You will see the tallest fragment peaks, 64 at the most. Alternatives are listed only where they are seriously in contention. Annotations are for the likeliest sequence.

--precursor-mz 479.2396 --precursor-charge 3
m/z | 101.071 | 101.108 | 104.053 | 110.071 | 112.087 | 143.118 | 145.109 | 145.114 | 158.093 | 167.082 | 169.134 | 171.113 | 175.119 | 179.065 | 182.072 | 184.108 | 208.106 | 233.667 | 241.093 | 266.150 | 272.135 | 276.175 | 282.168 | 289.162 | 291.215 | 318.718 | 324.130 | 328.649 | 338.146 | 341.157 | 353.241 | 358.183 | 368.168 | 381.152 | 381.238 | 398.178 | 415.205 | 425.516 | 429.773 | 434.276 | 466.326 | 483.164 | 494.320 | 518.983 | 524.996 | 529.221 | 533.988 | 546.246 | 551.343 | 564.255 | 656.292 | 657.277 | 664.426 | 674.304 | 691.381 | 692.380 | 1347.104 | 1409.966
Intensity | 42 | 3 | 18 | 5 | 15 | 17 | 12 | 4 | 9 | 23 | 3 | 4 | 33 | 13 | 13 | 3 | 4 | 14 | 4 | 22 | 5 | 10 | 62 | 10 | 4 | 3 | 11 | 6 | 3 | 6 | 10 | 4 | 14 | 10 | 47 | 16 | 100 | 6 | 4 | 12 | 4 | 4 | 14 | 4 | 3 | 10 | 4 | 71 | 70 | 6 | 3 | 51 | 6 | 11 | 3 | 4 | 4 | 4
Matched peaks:
175.119  y1 +R
289.162  y2 +N
282.168  b1 +[+144.1021]-H
381.238  b2 +V
494.320  b3 +I
551.343  b4 +G
276.175  b4++
664.426  b5 +L
158.093  y1-NH3
272.135  y2-NH3
358.183  y3-H3PO4
415.205  y4-H3PO4
208.106  y4-H3PO4++
546.246  y5-H3PO4
674.304  y6-H3PO4
353.241  a2
466.326  a3
143.118  IG-CO internal
171.113  IG internal
101.071  Q immonium
104.053  M immonium
110.071  H immonium
112.087  R-NH3 immonium
145.109  whole tag
Peptide: [+144.1021]-HVIGLQMGS[+79.9663]NR
Assignment confidence: 99%
Next best: nothing close
Formula: C54[13C]3H99N19[15N]O19PS | Bonds covered: 7 of 10 | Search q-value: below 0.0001 | From protein: Transgelin (Tagln, P37804) | Protein positions: 173-183 | Order taken from the database: Q6-S9

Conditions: Species sampled: Mus musculus. Sample details: material: primary astrocytes; extract: singly phosphorylated peptides; fraction: 2. enzyme=trypsin. Note that the instrument was Q Exactive.